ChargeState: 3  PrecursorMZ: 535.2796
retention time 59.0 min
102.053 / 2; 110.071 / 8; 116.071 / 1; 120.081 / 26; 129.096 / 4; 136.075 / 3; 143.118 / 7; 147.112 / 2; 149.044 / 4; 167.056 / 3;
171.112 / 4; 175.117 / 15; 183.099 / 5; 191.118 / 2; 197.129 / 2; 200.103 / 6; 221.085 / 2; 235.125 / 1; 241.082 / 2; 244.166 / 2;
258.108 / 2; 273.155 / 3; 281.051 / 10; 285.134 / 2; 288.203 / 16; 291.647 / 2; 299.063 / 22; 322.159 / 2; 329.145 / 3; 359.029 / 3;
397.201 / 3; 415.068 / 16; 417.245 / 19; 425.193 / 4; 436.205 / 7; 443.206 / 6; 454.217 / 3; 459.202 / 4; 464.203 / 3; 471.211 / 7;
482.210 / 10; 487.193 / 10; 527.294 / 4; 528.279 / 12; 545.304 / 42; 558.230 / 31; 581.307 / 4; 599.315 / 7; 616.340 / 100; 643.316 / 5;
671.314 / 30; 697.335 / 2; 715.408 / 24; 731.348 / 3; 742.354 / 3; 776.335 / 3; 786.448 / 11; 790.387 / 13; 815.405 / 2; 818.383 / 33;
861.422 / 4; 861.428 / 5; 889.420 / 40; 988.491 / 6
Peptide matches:
1. SDFHALFAVAQELR (99%)
Modified residues: none
Molecular formula: C73H110N20O21
Backbone bonds with an ion: 10 of 13
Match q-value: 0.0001
Measured neutral mass: 1602.817 Da
Fragment assignments: imm E = 102.053; imm H = 110.071; imm F = 120.081; internal AV-CO = 143.118; internal AV = 171.112; y1 = 175.117; internal AQ = 200.103; internal QE = 258.108; y4++ = 273.155; internal FH = 285.134; y2 = 288.203; internal AQE = 329.145; y3 = 417.245; b8-H2O++ = 436.205; a4 = 459.202; b4 = 487.193; y4-H2O = 527.294; y4-NH3 = 528.279; y4 = 545.304; b5 = 558.230; y5-NH3 = 599.315; y5 = 616.340; a6 = 643.316; b6 = 671.314; y6 = 715.408; y7 = 786.448; a7 = 790.387; b7 = 818.383; a8 = 861.422; b8 = 889.420; b9 = 988.491

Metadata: The digest was prepared with trypsin.